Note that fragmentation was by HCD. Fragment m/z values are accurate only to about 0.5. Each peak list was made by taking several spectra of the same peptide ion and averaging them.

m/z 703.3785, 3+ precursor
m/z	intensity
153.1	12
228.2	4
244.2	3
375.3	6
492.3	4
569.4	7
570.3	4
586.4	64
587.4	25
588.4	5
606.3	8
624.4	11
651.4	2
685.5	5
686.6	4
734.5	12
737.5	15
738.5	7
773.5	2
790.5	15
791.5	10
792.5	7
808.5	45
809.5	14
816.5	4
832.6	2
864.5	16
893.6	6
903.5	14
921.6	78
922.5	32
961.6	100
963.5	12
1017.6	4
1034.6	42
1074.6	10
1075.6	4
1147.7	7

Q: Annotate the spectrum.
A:
375.3,y3
586.4,y5
864.5,y7
961.6,y8
1074.6,y9
624.4,b6
737.5,b7
808.5,b8
921.6,b9
1034.6,b10
1147.7,b11
569.4,y5-NH3
492.3,b5-H2O
606.3,b6-H2O
790.5,b8-H2O
903.5,b9-H2O
1017.6,b10-NH3
587.4,y5 iso1
738.5,b7 iso1
809.5,b8 iso1
922.5,b9 iso1
1075.6,y9 iso1

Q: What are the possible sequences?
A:
1. EAATHNLALLLPMFPNLDK (99%)